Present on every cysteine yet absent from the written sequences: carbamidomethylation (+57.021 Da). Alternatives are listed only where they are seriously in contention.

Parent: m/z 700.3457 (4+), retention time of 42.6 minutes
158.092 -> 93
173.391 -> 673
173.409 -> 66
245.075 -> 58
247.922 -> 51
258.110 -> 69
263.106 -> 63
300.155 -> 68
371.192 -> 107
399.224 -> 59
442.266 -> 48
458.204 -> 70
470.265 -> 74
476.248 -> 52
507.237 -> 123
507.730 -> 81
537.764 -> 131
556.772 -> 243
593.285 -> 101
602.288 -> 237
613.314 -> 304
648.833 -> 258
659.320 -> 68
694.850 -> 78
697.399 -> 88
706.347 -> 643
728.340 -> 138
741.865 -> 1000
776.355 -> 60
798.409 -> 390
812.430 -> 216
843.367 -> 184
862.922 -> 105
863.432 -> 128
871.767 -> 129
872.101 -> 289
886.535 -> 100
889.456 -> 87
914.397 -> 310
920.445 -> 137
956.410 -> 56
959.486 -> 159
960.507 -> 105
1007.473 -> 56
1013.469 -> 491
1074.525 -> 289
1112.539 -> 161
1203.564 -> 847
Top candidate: NALRLEDFDELADALVVADHDDSVR - 0.99
Formula: C119H188N34O44; Calculated monoisotopic mass: 2797.3519 Da; Bonds covered: 16 of 24; Taxon: Ferrimicrobium acidiphilum
Peak annotations:
mz,ion
476.248,y4
728.340,y6
843.367,y7
914.397,y8
1013.469,y9
507.237,y9(2+)
1112.539,y10
556.772,y10(2+)
613.314,y11(2+)
648.833,y12(2+)
706.347,y13(2+)
741.865,y14(2+)
798.409,y15(2+)
862.922,y16(2+)
920.445,y17(2+)
871.767,y23(3+)
697.399,b6
812.430,b7
1074.525,b9
537.764,b9(2+)
1203.564,b10
602.288,b10(2+)
593.285,b10-H2O(2+)
158.092,a2
245.075,int(ED)
258.110,int(ADA)
263.106,int(DF)
300.155,int(LAD)
371.192,int(LADA)
399.224,int(DALV)
863.432,y16(2+) 13C
872.101,y23(3+) 13C

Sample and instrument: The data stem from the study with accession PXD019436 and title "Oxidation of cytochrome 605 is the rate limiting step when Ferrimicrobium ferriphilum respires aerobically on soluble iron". Sample organism: Ferrimicrobium acidiphilum DSM 19497. For digestion, trypsin was used. Acquired on Orbitrap Fusion with HCD.